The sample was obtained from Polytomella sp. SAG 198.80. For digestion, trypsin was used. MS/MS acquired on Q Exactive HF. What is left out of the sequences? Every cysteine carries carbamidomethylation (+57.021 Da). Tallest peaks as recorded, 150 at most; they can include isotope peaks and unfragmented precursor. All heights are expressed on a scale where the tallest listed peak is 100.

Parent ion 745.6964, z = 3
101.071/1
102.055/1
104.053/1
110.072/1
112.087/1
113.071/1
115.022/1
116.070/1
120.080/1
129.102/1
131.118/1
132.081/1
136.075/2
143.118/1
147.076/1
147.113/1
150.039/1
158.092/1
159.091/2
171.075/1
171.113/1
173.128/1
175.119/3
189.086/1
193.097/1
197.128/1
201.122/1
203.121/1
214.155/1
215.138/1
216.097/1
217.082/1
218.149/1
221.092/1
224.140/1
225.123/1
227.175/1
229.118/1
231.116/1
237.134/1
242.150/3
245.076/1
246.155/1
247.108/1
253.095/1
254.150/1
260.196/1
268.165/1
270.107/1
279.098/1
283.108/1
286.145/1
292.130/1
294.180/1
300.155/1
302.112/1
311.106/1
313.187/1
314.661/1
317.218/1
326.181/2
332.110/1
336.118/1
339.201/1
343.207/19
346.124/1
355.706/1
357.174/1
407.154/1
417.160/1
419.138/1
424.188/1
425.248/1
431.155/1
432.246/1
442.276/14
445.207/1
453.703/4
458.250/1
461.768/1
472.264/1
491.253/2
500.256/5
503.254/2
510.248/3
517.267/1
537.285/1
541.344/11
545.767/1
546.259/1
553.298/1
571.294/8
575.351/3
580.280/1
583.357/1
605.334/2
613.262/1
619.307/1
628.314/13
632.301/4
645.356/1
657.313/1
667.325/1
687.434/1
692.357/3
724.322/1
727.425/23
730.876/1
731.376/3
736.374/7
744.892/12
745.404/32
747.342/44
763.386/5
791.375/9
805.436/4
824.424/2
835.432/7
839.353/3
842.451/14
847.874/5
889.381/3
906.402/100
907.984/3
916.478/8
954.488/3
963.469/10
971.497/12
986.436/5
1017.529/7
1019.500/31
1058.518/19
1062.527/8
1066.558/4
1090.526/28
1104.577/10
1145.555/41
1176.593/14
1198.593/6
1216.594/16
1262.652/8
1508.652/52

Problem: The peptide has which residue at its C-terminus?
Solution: Arginine, symbol R.

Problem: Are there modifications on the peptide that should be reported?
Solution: No reportable modification.

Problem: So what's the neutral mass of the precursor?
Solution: From (m/z − 1.00728) × 3 we get 2234.067 Da.

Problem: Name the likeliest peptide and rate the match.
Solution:
1) RGSAGAAGYDLASSEDWVVPAR (confidence 99%)

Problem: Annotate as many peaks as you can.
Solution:
* 102.055 = immonium E
* 112.087 = immonium R-NH3
* 136.075 = immonium Y
* 158.092 = y1-NH3
* 159.091 = immonium W
* 175.119 = y1
* 189.086 = int(SE-CO)
* 193.097 = int(GY-CO)
* 197.128 = int(VP)
* 201.122 = int(DL-CO)
* 216.097 = int(GSA)
* 217.082 = int(SE)
* 221.092 = int(GY)
* 229.118 = int(DL)
* 245.076 = int(ED)
* 246.155 = y2
* 268.165 = int(VPA)
* 279.098 = int(YD)
* 292.130 = int(AGY)
* 300.155 = int(DLA)
* 302.112 = int(DW)
* 314.661 = b8(2+)
* 326.181 = y3-NH3
* 332.110 = int(SED)
* 336.118 = int(GYD)
* 343.207 = y3
* 355.706 = y6-NH3(2+)
* 407.154 = int(AGYD)
* 419.138 = int(SSED)
* 425.248 = y4-NH3
* 431.155 = int(EDW)
* 442.276 = y4
* 453.703 = b10(2+)
* 472.264 = a6
* 500.256 = b6
* 510.248 = b11(2+)
* 541.344 = y5
* 545.767 = b12(2+)
* 571.294 = b7
* 580.280 = b13-H2O(2+)
* 628.314 = b8
* 727.425 = y6
* 763.386 = a9
* 791.375 = b9
* 839.353 = b17-NH3(2+)
* 842.451 = y7
* 847.874 = b17(2+)
* 889.381 = b10-NH3
* 906.402 = b10
* 971.497 = y8
* 1058.518 = y9
* 1062.527 = a12
* 1090.526 = b12
* 1145.555 = y10
* 1198.593 = y11-H2O
* 1216.594 = y11
* 1508.652 = b16